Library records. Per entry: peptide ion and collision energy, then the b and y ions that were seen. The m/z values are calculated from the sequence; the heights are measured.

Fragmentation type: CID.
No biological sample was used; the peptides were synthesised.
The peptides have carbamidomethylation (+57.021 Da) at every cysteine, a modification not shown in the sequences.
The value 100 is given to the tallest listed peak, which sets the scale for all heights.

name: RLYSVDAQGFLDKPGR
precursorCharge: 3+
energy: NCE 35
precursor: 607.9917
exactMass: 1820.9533
ms2:
  734.383: 100  # b(6)
  572.315: 77  # y(5)
  457.288: 70  # y(4)
  685.399: 67  # y(6)
  329.193: 62  # y(3)
  889.489: 60  # y(8)
  544.796: 46  # y(10)^2+
  990.500: 46  # b(9)
  805.420: 35  # b(7)
  933.479: 30  # b(8)
  833.433: 24  # y(15)^2+
  619.356: 23  # b(5)
  832.468: 22  # y(7)
  1137.569: 20  # b(10)
  1365.680: 18  # b(12)
  520.288: 13  # b(4)
  416.737: 12  # y(7)^2+
  433.256: 12  # b(3)
  1250.653: 7  # b(11)
  286.661: 5  # y(5)^2+
  509.277: 5  # y(9)^2+
  367.695: 4  # b(6)^2+
  569.288: 4  # b(10)^2+
  695.360: 4  # y(13)^2+
  1017.548: 4  # y(9)
  467.243: 3  # b(8)^2+
  824.428: 3  # b(15)^2+
  175.119: 2  # y(1)
  232.140: 2  # y(2)
  270.192: 2  # b(2)
  747.391: 2  # b(13)^2+
  776.891: 2  # y(14)^2+
  625.830: 1  # b(11)^2+
  651.844: 1  # y(12)^2+
  1088.585: 1  # y(10)

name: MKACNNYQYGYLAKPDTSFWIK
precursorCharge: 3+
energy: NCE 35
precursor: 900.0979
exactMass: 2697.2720
ms2:
  1220.048: 100  # b(20)^2+
  993.504: 83  # y(8)
  882.360: 73  # b(7)
  781.424: 26  # y(6)
  1184.557: 26  # y(19)^2+
  1127.009: 22  # b(19)^2+
  1192.636: 19  # y(10)
  959.435: 17  # b(16)^2+
  1276.590: 17  # b(21)^2+
  1104.542: 13  # y(18)^2+
  1121.599: 13  # y(9)
  844.938: 12  # y(14)^2+
  990.499: 11  # y(16)^2+
  1010.418: 11  # b(8)
  734.895: 10  # y(12)^2+
  1577.688: 10  # b(13)
  1047.520: 9  # y(17)^2+
  1393.566: 9  # b(11)
  1506.650: 9  # b(12)
  446.276: 8  # y(3)
  561.303: 8  # y(9)^2+
  753.829: 8  # b(12)^2+
  763.406: 8  # y(13)^2+
  1173.482: 8  # b(9)
  697.287: 7  # b(11)^2+
  789.347: 7  # b(13)^2+
  1053.475: 7  # b(18)^2+
  680.377: 6  # y(5)
  1230.503: 6  # b(10)
  1305.720: 6  # y(11)
  653.364: 5  # y(11)^2+
  853.395: 5  # b(14)^2+
  497.256: 4  # y(8)^2+
  593.345: 4  # y(4)
  605.253: 4  # b(5)
  615.755: 4  # b(10)^2+
  719.296: 4  # b(6)
  908.967: 4  # y(15)^2+
  1009.959: 4  # b(17)^2+
  587.244: 3  # b(9)^2+
  596.822: 3  # y(10)^2+
  1284.123: 3  # y(21)^2+
  1525.805: 3  # y(13)
  331.180: 2  # b(3)
  391.216: 2  # y(6)^2+
  491.210: 2  # b(4)
  448.729: 1  # y(7)^2+
  505.713: 1  # b(8)^2+
  1468.783: 1  # y(12)
  1705.782: 1  # b(14)

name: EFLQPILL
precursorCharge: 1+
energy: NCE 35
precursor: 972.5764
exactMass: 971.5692
ms2:
  841.482: 100  # b(7)
  455.323: 68  # y(4)
  728.398: 27  # b(6)
  518.261: 10  # b(4)
  583.381: 8  # y(5)
  696.465: 4  # y(6)
  390.202: 2  # b(3)
  615.314: 2  # b(5)
  843.534: 2  # y(7)

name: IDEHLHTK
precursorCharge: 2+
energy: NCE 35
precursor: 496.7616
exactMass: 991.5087
ms2:
  440.220: 100  # y(7)^2+
  635.362: 40  # y(5)
  248.160: 38  # y(2)
  385.219: 38  # y(3)
  608.304: 35  # b(5)
  745.363: 32  # b(6)
  382.706: 30  # y(6)^2+
  846.410: 30  # b(7)
  764.405: 22  # y(6)
  229.118: 18  # b(2)
  423.709: 18  # b(7)^2+
  879.432: 15  # y(7)
  373.185: 12  # b(6)^2+
  147.113: 8  # y(1)
  318.185: 8  # y(5)^2+
  249.655: 5  # y(4)^2+
  358.161: 5  # b(3)

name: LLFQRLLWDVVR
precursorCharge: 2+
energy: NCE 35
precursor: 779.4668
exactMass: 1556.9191
ms2:
  1185.678: 100  # b(9)
  373.256: 55  # y(3)
  771.488: 32  # b(6)
  900.530: 20  # y(7)
  674.362: 15  # y(5)
  1383.815: 15  # b(11)
  658.404: 11  # b(5)
  787.446: 10  # y(6)
  884.572: 10  # b(7)
  1284.746: 9  # b(10)
  488.283: 8  # y(4)
  1070.651: 8  # b(8)
  374.244: 7  # b(3)
  666.383: 7  # y(10)^2+
  592.849: 6  # y(9)^2+
  642.877: 6  # b(10)^2+
  722.925: 6  # y(11)^2+
  528.819: 4  # y(8)^2+
  227.175: 2  # b(2)
  502.302: 2  # b(4)
  692.411: 2  # b(11)^2+
  274.187: 1  # y(2)
  535.829: 1  # b(8)^2+

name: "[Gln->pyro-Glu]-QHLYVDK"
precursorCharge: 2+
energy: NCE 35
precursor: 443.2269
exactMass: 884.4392
ms2:
  524.271: 100  # y(4)
  249.098: 76  # b(2)
  362.182: 73  # b(3)
  637.356: 54  # y(5)
  525.246: 53  # b(4)
  361.208: 38  # y(3)
  739.341: 31  # b(6)
  262.140: 23  # y(2)
  147.113: 17  # y(1)
  624.314: 17  # b(5)
  387.711: 7  # y(6)^2+
  370.174: 4  # b(6)^2+
  312.661: 3  # b(5)^2+
  263.126: 2  # b(4)^2+

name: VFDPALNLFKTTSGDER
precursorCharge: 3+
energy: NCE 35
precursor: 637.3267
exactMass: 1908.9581
ms2:
  832.418: 100  # y(15)^2+
  774.904: 55  # y(14)^2+
  905.952: 12  # y(16)^2+
  362.171: 8  # b(3)
  247.144: 6  # b(2)
  304.162: 3  # y(2)
  563.242: 3  # y(5)
  803.909: 3  # b(15)^2+
  690.859: 1  # y(12)^2+
  726.378: 1  # y(13)^2+
  765.337: 1  # y(7)

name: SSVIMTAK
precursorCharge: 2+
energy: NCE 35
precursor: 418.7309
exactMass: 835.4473
ms2:
  662.391: 100  # y(6)
  563.322: 96  # y(5)
  175.071: 32  # b(2)
  450.238: 32  # y(4)
  331.699: 24  # y(6)^2+
  274.140: 15  # b(3)
  387.224: 13  # b(4)
  147.113: 11  # y(1)
  319.198: 10  # y(3)
  518.264: 6  # b(5)
  375.215: 4  # y(7)^2+
  749.423: 4  # y(7)
  218.150: 3  # y(2)
  690.349: 3  # b(7)
  619.312: 2  # b(6)

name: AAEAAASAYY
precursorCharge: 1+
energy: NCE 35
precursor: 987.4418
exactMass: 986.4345
ms2:
  806.368: 100  # b(9)
  643.305: 38  # b(8)
  572.267: 10  # b(7)
  485.235: 8  # b(6)
  414.198: 3  # b(5)
  716.325: 3  # y(7)
  574.251: 2  # y(5)
  645.288: 2  # y(6)
  845.368: 2  # y(8)
  343.161: 1  # b(4)

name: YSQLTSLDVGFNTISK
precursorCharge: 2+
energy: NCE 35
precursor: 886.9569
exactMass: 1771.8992
ms2:
  766.409: 100  # y(7)
  980.505: 88  # y(9)
  1180.621: 75  # y(11)
  1281.668: 61  # y(12)
  865.478: 40  # y(8)
  1093.589: 34  # y(10)
  1007.504: 30  # b(9)
  709.388: 21  # y(6)
  1394.753: 18  # y(13)
  793.409: 17  # b(7)
  562.320: 16  # y(5)
  761.909: 16  # y(14)^2+
  908.436: 14  # b(8)
  492.245: 13  # b(4)
  593.293: 11  # b(5)
  1539.769: 11  # b(14)
  1211.594: 9  # b(11)
  1064.526: 8  # b(10)
  1325.637: 7  # b(12)
  379.161: 6  # b(3)
  448.277: 6  # y(4)
  680.325: 6  # b(6)
  1522.811: 6  # y(14)
  1426.685: 5  # b(13)
  347.229: 4  # y(3)
  1626.801: 3  # b(15)
  805.425: 2  # y(15)^2+

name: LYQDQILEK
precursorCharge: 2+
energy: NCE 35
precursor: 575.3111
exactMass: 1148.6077
ms2:
  873.468: 100  # y(7)
  745.409: 44  # y(6)
  874.467: 40  # b(7)
  277.155: 33  # b(2)
  437.237: 26  # y(7)^2+
  518.769: 24  # y(8)^2+
  389.239: 16  # y(3)
  630.382: 13  # y(5)
  502.324: 11  # y(4)
  405.213: 10  # b(3)
  520.240: 9  # b(4)
  1003.509: 9  # b(8)
  276.155: 8  # y(2)
  761.383: 7  # b(6)
  1036.531: 5  # y(8)
  648.299: 3  # b(5)

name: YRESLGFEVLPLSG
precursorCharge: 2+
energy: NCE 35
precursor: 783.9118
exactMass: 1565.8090
ms2:
  1194.615: 100  # b(10)
  373.208: 38  # y(4)
  746.396: 27  # b(13)^2+
  1081.531: 23  # b(9)
  702.880: 16  # b(12)^2+
  646.338: 13  # b(11)^2+
  486.292: 12  # y(5)
  853.420: 10  # b(7)
  982.463: 6  # b(8)
  649.330: 5  # b(5)
  597.811: 4  # b(10)^2+
  714.403: 4  # y(7)
  541.269: 2  # b(9)^2+
  918.493: 2  # y(9)
  1031.577: 2  # y(10)
  536.246: 1  # b(4)
  706.352: 1  # b(6)
  1404.752: 1  # b(12)

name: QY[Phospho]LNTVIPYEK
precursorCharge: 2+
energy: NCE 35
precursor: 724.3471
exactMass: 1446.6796
ms2:
  536.271: 100  # y(4)
  649.356: 34  # y(5)
  912.423: 18  # b(7)
  799.339: 7  # b(6)
  849.472: 6  # y(7)
  963.515: 6  # y(8)
  1076.599: 6  # y(9)
  748.424: 5  # y(6)
  372.096: 3  # b(2)
  485.180: 3  # b(3)
  599.223: 2  # b(4)
  660.318: 2  # y(10)^2+
  700.270: 2  # b(5)
  1301.581: 2  # b(10)
  276.155: 1  # y(2)
  439.219: 1  # y(3)